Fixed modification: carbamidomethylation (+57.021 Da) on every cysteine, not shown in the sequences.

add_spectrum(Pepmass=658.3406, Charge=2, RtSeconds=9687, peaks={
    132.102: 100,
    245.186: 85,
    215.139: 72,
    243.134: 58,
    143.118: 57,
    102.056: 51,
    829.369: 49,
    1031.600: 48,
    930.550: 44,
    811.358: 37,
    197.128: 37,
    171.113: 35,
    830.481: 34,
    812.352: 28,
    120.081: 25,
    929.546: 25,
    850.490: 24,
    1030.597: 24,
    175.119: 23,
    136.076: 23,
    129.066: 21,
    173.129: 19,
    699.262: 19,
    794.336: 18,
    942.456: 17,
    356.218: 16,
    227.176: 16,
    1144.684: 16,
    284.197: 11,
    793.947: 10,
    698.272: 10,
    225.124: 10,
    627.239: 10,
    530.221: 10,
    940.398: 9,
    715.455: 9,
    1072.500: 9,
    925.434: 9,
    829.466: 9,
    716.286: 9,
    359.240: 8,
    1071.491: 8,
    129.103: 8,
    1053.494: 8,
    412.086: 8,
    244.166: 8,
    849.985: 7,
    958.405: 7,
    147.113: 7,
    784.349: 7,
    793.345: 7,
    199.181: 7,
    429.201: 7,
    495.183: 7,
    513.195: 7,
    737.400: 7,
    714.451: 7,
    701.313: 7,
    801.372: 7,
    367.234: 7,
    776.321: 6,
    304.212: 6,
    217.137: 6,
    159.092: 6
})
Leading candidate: GAGTNEDALIEIL
Match confidence: 99%
PTMs: none
Molecular formula: C56H94N14O22
Bonds covered: 7 of 12
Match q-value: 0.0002
Source protein: Annexin A3 (ANXA3, P12429)
Location: 105-117
Neutral mass: 1314.667 Da
Fragment annotation:
- 102.056: imm E
- 129.066: b2
- 132.102: y1
- 227.176: y2-H2O
- 245.186: y2
- 356.218: y3-H2O
- 429.201: internal EDAL
- 513.195: b6-NH3
- 530.221: b6
- 627.239: b7-H2O
- 698.272: b8-H2O
- 699.262: b8-NH3
- 716.286: b8
- 801.372: a9
- 811.358: b9-H2O
- 829.369: b9
- 925.434: b10-NH3
- 942.456: b10
- 1053.494: b11-H2O
- 1071.491: b11
- 1072.500: b11 13C

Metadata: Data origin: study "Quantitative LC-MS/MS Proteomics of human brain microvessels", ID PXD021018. Source organism: Homo sapiens. Label-free quantitative proteomics of microvessels isolated from human brain samples to measure drug-metabolizing enzymes, transporters and other proteins for use in physiologically based pharmacokinetic models. The samples are individual donor brains. For digestion, trypsin was used. MS instrument: Q Exactive HF | fragmentation: HCD.